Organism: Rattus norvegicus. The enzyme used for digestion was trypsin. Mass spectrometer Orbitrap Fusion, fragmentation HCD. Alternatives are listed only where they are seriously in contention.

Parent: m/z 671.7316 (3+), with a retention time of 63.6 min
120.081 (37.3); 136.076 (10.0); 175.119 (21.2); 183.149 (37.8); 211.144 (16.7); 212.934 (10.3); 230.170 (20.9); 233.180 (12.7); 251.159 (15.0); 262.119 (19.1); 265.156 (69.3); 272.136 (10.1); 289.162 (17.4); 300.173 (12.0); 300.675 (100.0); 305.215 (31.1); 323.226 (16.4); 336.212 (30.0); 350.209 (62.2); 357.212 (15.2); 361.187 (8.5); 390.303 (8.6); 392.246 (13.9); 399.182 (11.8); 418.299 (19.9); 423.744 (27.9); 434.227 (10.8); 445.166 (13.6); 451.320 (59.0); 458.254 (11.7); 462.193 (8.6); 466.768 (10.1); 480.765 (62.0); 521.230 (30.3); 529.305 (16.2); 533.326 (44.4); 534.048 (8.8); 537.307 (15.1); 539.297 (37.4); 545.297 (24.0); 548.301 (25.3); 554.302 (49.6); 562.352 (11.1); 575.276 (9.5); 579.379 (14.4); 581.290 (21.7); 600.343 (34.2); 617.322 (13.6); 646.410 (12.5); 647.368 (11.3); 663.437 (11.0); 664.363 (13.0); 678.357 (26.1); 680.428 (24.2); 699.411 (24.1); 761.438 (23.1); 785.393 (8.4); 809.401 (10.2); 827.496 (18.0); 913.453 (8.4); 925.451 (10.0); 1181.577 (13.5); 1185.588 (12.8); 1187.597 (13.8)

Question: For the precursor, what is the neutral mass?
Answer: The expression (m/z − 1.00728) × 3 evaluates to 2012.173 Da.

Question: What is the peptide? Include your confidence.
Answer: (+304.21)-SHAVFNIIFTQK(+304.21), probability 99%

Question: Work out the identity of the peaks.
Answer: [(120.081, "immonium F"), (262.119, "FN internal"), (265.156, "b(2) 2+"), (300.675, "b(3) 2+"), (305.215, "intact tag"), (350.209, "b(4) 2+"), (361.187, "VFN internal"), (392.246, "b(1)"), (423.744, "b(5) 2+"), (451.320, "y(1)"), (480.765, "b(6) 2+"), (529.305, "b(2)"), (537.307, "b(7) 2+"), (562.352, "y(2)-NH3"), (579.379, "y(2)"), (600.343, "b(3)"), (680.428, "y(3)"), (699.411, "b(4)"), (827.496, "y(4)")]

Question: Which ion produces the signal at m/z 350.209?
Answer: The peak at m/z 350.209 is b(4) 2+: the first 4 residues (SHAV), charge 2+.

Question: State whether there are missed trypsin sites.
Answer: None present.